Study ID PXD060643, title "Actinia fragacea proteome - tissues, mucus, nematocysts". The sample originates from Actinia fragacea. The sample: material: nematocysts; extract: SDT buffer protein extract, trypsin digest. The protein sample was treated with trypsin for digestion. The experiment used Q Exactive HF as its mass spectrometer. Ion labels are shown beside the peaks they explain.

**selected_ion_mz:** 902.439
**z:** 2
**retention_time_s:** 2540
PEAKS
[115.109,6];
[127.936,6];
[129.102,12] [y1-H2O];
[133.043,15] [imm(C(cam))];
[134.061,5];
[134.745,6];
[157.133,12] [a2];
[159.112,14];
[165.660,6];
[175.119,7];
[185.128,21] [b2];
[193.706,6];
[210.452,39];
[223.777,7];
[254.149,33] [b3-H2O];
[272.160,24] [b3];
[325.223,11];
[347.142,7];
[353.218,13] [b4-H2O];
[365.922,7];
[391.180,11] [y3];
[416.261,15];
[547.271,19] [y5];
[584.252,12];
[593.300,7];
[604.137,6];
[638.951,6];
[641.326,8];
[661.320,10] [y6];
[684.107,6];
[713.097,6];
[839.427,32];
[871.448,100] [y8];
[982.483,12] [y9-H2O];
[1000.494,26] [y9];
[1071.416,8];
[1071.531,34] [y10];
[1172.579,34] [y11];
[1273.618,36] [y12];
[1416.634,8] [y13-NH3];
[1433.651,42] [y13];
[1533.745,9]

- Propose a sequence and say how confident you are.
  IASVC[Carbamidomethyl]TTAEPLNGVEDK
P(correct): 90%

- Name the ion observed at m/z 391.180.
  m/z 391.180 is assigned as y3, that is, the last 3 residues (EDK), charge 1+.

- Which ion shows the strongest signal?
  The peak at m/z 871.448 is assigned to y8, which represents the last 8 residues (PLNGVEDK), charge 1+.